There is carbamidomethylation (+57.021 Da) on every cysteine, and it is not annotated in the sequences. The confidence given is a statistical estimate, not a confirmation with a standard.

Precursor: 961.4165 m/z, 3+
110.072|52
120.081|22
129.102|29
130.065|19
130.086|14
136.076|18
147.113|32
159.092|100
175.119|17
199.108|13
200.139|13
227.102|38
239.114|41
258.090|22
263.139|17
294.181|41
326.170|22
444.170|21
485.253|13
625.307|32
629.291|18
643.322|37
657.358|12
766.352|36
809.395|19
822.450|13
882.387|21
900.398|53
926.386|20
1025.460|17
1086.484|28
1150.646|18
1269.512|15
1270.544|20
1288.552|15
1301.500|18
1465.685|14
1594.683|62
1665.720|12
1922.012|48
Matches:
1. HTFVGTPCWMAPEVMEQDHGYDFK [99%]
Formula: C129H180N32O38S3; Calculated monoisotopic mass: 2881.2298 Da; Precursor error: -0.8 ppm; Bond coverage: 12 of 23; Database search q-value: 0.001; Precursor neutral mass: 2881.228 Da
What each peak is:
159.092  Imm-W
1594.683  y13
900.398  b8
110.072  Imm-H
294.181  y2
239.114  b2
227.102  internal PE
643.322  b6
766.352  y6
147.113  y1
625.307  b6-H2O
129.102  y1-H2O
1086.484  b9
258.090  internal PC
120.081  Imm-F
326.170  internal PEV
882.387  b8-H2O
444.170  internal PCW
1270.544  b11-H2O
136.076  Imm-Y
629.291  y5
1269.512  y10
1288.552  b11
130.086  y1-NH3
199.108  internal TP
485.253  b4
1665.720  y14

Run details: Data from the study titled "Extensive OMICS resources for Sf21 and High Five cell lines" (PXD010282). Organisms in this study: Spodoptera frugiperda and Trichoplusia ni. Sample details: strain: Sf21; material: cells; extract: tryptic peptides, high pH reversed-phase prefractionated; method: MaxQuant Andromeda peak list, HCD FTMS. Enzyme used for proteolysis: trypsin. Multiply charged fragments may be listed at their singly charged m/z, since the data were charge-deconvoluted.